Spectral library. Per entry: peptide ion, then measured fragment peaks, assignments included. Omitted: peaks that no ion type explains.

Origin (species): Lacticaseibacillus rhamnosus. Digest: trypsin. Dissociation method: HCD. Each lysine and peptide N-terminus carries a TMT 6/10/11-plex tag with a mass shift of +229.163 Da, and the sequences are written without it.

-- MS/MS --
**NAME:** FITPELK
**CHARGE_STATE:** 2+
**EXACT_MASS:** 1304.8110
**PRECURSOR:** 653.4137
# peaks
227.102 [37] <internal PE>
230.170 [922] <whole tag>
349.244 [199] <a1+>
376.275 [366] <y1+>
377.239 [633] <b1+>
462.329 [170] <a2+>
489.360 [266] <y2+>
490.323 [522] <b2+>
563.379 [28] <a3+>
573.361 [34] <b3-H2O+>
591.370 [607] <b3+>
618.403 [34] <y3+>
644.407 [67] <precursor-H2O++>
715.456 [1000] <y4+>
816.504 [504] <y5+>
929.586 [307] <y6+>
How sure: firm

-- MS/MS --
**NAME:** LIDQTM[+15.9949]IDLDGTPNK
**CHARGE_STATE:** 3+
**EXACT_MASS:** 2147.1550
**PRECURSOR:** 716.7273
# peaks
230.170 [255] <whole tag>
294.189 [313] <y3++>
343.254 [70] <b1+>
376.276 [167] <y1+>
456.336 [141] <b2+>
490.319 [157] <y2+>
571.364 [185] <b3+>
587.371 [1000] <y3+>
699.423 [132] <b4+>
727.432 [72] <y5-H2O+>
745.437 [183] <y5+>
782.460 [158] <b5-H2O+>
800.475 [224] <b5+>
842.459 [107] <y6-H2O+>
860.468 [98] <y6+>
883.512 [96] <b6-CH4SO+>
947.508 [312] <b6+>
1060.581 [73] <b7+>
1175.615 [97] <b8+>
1176.617 [119] <b8+ isotope>
How sure: firm

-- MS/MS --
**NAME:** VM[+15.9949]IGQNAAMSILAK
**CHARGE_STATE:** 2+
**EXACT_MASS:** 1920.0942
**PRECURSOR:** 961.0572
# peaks
230.170 [215] <whole tag>
301.244 [159] <a1+>
329.238 [129] <b1+>
376.276 [133] <y1+>
412.277 [44] <b2-CH4SO+>
447.313 [100] <y2+>
476.276 [59] <b2+>
525.360 [29] <b3-CH4SO+>
560.398 [82] <y3+>
589.359 [20] <b3+>
646.378 [18] <b4+>
673.483 [38] <y4+>
710.446 [24] <b5-CH4SO+>
760.517 [55] <y5+>
774.437 [22] <b5+>
824.484 [27] <b6-CH4SO+>
891.557 [57] <y6+>
895.523 [31] <b7-CH4SO+>
929.055 [802] <precursor-CH4SO++>
929.560 [1000] <precursor-CH4SO++ isotope>
952.550 [43] <precursor-NH3++>
966.562 [31] <b8-CH4SO+>
1030.567 [29] <b8+>
1033.632 [36] <y8+>
1097.601 [29] <b9-CH4SO+>
1147.672 [24] <y9+>
1184.628 [20] <b10-CH4SO+>
1297.718 [22] <b11-CH4SO+>
1332.759 [57] <y11+>
1410.805 [33] <b12-CH4SO+>
1445.831 [31] <y12+>
1528.883 [46] <y13-CH4SO+>
1592.890 [22] <y13+>
How sure: firm